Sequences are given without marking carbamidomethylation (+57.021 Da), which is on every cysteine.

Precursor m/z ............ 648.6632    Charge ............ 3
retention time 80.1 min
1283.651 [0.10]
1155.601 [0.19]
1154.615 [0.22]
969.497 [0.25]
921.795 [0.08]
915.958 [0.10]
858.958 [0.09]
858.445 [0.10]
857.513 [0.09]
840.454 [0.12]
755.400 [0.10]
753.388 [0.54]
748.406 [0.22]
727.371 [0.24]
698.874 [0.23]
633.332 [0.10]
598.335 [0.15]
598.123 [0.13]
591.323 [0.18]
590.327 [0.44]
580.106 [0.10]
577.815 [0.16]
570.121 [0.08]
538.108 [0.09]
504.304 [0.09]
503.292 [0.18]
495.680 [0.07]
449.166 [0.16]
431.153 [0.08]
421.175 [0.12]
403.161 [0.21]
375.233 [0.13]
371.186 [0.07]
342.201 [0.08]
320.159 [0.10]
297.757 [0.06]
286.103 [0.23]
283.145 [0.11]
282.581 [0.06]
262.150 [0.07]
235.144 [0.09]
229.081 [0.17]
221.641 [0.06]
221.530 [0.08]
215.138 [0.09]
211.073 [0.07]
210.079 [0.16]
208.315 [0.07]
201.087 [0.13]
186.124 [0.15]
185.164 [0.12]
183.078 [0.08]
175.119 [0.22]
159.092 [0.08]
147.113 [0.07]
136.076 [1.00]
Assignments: immonium Y at 136.076, y7+ at 969.497, y5+ at 727.371, b3+ at 286.103, y11++ at 698.874, y1+ at 175.119, y9+ at 1154.615, y12++ at 748.406, b2+ at 229.081, y9++ at 577.815, b4+ at 449.166, GK internal at 186.124, y4+ at 598.335, a2+ at 201.087, y6+ at 840.454, y14++ at 858.445, y10-H2O++ at 633.332, y15++ at 915.958, y10+ at 1283.651, GYV internal at 320.159, VLE internal at 342.201, b4-H2O+ at 431.153, b2-H2O+ at 211.073
Likeliest peptide: (+42.01)-ADGYVLEGKELEFYLR (80%)
Measured neutral mass: 1942.968 Da

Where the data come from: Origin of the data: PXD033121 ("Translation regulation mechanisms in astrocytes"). The sample under study is from Mus musculus. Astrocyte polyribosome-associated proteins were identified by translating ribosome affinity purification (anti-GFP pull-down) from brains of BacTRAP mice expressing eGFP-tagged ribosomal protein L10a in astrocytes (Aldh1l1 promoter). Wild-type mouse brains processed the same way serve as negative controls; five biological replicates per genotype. Proteins were subjected to digestion with trypsin. Tandem mass spectra were obtained on Q Exactive HF by means of HCD fragmentation.